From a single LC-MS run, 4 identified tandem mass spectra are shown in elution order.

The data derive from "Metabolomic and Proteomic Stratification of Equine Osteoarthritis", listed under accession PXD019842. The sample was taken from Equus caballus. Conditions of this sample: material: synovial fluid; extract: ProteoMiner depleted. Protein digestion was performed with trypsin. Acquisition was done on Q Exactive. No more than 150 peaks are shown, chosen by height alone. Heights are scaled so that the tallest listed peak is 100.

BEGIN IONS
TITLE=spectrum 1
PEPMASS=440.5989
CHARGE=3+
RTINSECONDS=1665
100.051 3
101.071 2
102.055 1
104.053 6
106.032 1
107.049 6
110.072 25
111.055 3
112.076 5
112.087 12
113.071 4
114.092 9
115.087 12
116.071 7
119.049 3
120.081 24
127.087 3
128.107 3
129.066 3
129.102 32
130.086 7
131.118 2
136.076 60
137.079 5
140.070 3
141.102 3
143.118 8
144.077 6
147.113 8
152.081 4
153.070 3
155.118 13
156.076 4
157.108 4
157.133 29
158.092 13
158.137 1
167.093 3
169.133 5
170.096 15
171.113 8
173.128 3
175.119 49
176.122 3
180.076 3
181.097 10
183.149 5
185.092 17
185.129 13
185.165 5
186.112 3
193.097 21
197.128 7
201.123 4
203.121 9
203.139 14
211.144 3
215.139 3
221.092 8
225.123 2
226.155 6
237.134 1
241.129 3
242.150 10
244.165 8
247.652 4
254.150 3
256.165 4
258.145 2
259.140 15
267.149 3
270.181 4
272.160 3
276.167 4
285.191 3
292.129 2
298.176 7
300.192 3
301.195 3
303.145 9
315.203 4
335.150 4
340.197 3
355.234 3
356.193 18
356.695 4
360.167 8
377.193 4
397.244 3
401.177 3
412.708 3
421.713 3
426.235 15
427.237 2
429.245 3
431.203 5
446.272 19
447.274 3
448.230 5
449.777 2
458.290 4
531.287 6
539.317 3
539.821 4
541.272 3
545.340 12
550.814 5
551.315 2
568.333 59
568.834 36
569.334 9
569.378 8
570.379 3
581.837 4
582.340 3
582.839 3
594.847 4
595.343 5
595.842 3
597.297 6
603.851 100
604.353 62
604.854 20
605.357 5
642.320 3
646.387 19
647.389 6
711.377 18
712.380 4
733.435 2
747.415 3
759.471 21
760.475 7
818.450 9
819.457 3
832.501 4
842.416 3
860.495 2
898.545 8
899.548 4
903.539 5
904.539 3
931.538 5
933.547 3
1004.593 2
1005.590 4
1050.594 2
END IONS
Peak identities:
y(1)+	175.119
y(2)+	276.167
y(4)+	446.272
y(5)+	545.340
y(6)+	646.387
y(7)+	759.471
y(8)++	458.290
y(9)++	539.821
y(10)++	568.333
y(11)++	603.851
b(2)+	185.129
b(3)+	242.150
b(9)+	931.538
y(1)-H2O+	157.108
y(1)-NH3+	158.092
y(2)-NH3+	259.140
y(4)-NH3+	429.245
y(8)-NH3+	898.545
y(8)-NH3++	449.777
y(11)-H2O++	594.847
y(11)-NH3++	595.343
a(2)+	157.133
a(9)+	903.539
int(AG-CO)	101.071
int(AG)	129.066
int(GL-CO)	143.118
int(GL)	171.113
int(TV-CO)	173.128
int(GY-CO)	193.097
int(LT-H2O)	197.128
int(TV)	201.123
int(LT)	215.139
int(GY)	221.092
int(GLT-H2O)	254.150
int(TVG)	258.145
int(VGL)	270.181
int(GLT)	272.160
int(AGY)	292.129
int(GYR)	377.193
int(AGYR)	448.230
imm(R-NH3)	112.087
imm(Y)	136.076
imm(Y) iso1	137.079
a(2)+ iso1	158.137
y(1)+ iso1	176.122
y(4)+ iso1	447.274
y(10)++ iso1	568.834
y(10)++ iso2	569.334
y(11)-NH3++ iso1	595.842
y(11)++ iso1	604.353
y(11)++ iso2	604.854
y(11)++ iso3	605.357
y(6)+ iso1	647.389
y(7)+ iso1	760.475
y(8)-NH3+ iso1	899.548
a(9)+ iso1	904.539
Candidate: IAGYRLTVGLTR (near certain)
Formula: C59H102N18O16; Bond coverage: 11 of 11; Observed mass: 1318.775 Da; Stretches of unproven order: none

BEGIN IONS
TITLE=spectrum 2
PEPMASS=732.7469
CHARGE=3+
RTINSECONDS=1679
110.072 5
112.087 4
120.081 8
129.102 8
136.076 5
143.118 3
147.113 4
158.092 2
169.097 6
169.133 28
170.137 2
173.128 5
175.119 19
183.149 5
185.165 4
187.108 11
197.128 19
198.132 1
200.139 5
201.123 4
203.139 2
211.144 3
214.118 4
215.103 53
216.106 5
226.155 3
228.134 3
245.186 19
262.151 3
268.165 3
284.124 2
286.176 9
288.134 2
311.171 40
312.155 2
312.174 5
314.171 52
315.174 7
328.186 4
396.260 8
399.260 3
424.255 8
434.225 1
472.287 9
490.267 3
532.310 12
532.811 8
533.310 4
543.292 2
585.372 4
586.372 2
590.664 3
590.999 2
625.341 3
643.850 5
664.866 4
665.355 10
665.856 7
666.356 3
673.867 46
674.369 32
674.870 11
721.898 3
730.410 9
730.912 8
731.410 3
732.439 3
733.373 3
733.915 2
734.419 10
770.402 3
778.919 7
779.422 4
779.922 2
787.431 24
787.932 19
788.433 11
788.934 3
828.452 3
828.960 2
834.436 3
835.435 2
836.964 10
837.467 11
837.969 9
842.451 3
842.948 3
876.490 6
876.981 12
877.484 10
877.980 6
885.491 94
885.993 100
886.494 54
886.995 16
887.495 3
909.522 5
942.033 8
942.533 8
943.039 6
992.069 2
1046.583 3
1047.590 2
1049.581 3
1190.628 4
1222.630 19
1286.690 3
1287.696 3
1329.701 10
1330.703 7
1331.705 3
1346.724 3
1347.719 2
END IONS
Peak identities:
y(1)+	175.119
y(2)+	262.151
y(4)+	472.287
y(5)+	585.372
y(9)++	532.310
y(11)++	625.341
y(12)+	1346.724
y(12)++	673.867
y(13)++	730.410
y(14)++	787.431
y(15)++	836.964
y(16)++	885.491
y(17)++	942.033
b(2)+	215.103
b(3)+	314.171
y(1)-NH3+	158.092
y(4)-NH3++	228.134
y(8)-NH3+	909.522
y(9)-NH3+	1046.583
y(12)-NH3+	1329.701
y(12)-H2O++	664.866
y(12)-NH3++	665.355
y(13)-NH3++	721.898
y(14)-NH3++	778.919
y(15)-NH3++	828.452
y(16)-H2O++	876.490
y(16)-NH3++	876.981
a(2)+	187.108
a(3)+	286.176
int(PV-CO)	169.133
int(IS-CO)	173.128
int(LP-CO)	183.149
int(PV)	197.128
int(IS)	201.123
int(LP)	211.144
int(VN)	214.118
int(LPG)	268.165
int(PGE)	284.124
int(PVN)	311.171
int(DVL)	328.186
int(LPVN)	424.255
imm(H)	110.072
imm(R-NH3)	112.087
int(PV-CO) iso1	170.137
int(PV) iso1	198.132
b(2)+ iso1	216.106
int(PVN) iso1	312.174
b(3)+ iso1	315.174
y(9)++ iso1	532.811
y(9)++ iso2	533.310
y(5)+ iso1	586.372
y(12)-NH3++ iso1	665.856
y(12)-NH3++ iso2	666.356
y(12)++ iso1	674.369
y(12)++ iso2	674.870
y(13)++ iso1	730.912
y(13)++ iso2	731.410
y(14)-NH3++ iso1	779.422
y(14)-NH3++ iso2	779.922
y(14)++ iso1	787.932
y(14)++ iso2	788.433
y(14)++ iso3	788.934
y(15)-NH3++ iso1	828.960
y(15)++ iso1	837.467
y(15)++ iso2	837.969
y(16)-NH3++ iso1	877.484
y(16)-NH3++ iso2	877.980
y(16)++ iso1	885.993
y(16)++ iso2	886.494
y(16)++ iso3	886.995
y(17)++ iso1	942.533
y(17)++ iso2	943.039
y(9)-NH3+ iso1	1047.590
y(12)-NH3+ iso1	1330.703
y(12)-NH3+ iso2	1331.705
y(12)+ iso1	1347.719
Candidate: VDVLPVNLPGEHGQRLPISR (near certain)
Formula: C97H162N30O28; Bond coverage: 13 of 19; Observed mass: 2195.219 Da; Stretches of unproven order: V1-D2, G10-E11, H12-R15, P17-I18

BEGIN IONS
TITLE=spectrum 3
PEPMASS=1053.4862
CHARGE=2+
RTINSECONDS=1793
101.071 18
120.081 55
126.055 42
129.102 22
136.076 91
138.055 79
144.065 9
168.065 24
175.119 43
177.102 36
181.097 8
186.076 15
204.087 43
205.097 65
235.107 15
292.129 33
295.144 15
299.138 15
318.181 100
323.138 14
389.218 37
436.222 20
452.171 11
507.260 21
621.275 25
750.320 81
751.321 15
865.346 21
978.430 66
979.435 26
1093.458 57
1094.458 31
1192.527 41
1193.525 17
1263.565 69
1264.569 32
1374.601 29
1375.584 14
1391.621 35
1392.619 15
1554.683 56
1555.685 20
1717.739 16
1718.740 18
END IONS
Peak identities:
y(1)+	175.119
y(5)+	621.275
y(6)+	750.320
y(7)+	865.346
y(8)+	978.430
y(9)+	1093.458
y(10)+	1192.527
y(11)+	1263.565
y(12)+	1391.621
y(13)+	1554.683
y(14)+	1717.739
b(2)+	205.097
b(3)+	318.181
b(4)+	389.218
y(12)-NH3+	1374.601
a(2)+	177.102
int(AY)	235.107
int(YQ)	292.129
imm(Q)	101.071
imm(F)	120.081
imm(Y)	136.076
y(6)+ iso1	751.321
y(8)+ iso1	979.435
y(9)+ iso1	1094.458
y(10)+ iso1	1193.525
y(11)+ iso1	1264.569
y(12)+ iso1	1392.619
y(13)+ iso1	1555.685
y(14)+ iso1	1718.740
Candidate: GFLAYYQAVDLDEC(+57.02)ASQR (near certain)
Formula: C92H136N24O31S; Bond coverage: 13 of 17; Observed mass: 2104.958 Da; Stretches of unproven order: G1-F2, C14-Q17

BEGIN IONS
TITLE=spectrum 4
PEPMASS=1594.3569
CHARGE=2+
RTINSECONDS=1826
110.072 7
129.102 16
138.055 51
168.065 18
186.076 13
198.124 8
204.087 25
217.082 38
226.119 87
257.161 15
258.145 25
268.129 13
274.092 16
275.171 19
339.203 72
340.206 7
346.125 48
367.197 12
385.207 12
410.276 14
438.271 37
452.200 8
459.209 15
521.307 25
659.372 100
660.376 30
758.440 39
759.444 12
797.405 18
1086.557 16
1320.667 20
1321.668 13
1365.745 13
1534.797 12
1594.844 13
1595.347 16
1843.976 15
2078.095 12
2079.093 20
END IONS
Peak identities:
y(2)+	275.171
y(6)+	659.372
y(7)+	758.440
y(17)+	1843.976
y(19)+	2078.095
b(2)+	217.082
b(3)+	346.125
b(4)+	459.209
b(7)+	797.405
y(1)-H2O+	129.102
y(2)-H2O+	257.161
y(2)-NH3+	258.145
int(PQ-CO)	198.124
int(PQ)	226.119
int(LPQ)	339.203
int(VPST)	385.207
int(PQLV)	438.271
imm(H)	110.072
int(LPQ) iso1	340.206
y(6)+ iso1	660.376
y(7)+ iso1	759.444
y(19)+ iso1	2079.093
Candidate: TDELPQLVTLPHPNLHGPEILDVPSTVQK (very likely)
Formula: C143H231N37O45; Bond coverage: 9 of 28; Observed mass: 3186.699 Da; Stretches of unproven order: T1-D2, P5-L7, V8-L10, P11-H12, P13-D22, P24-V27, Q28-K29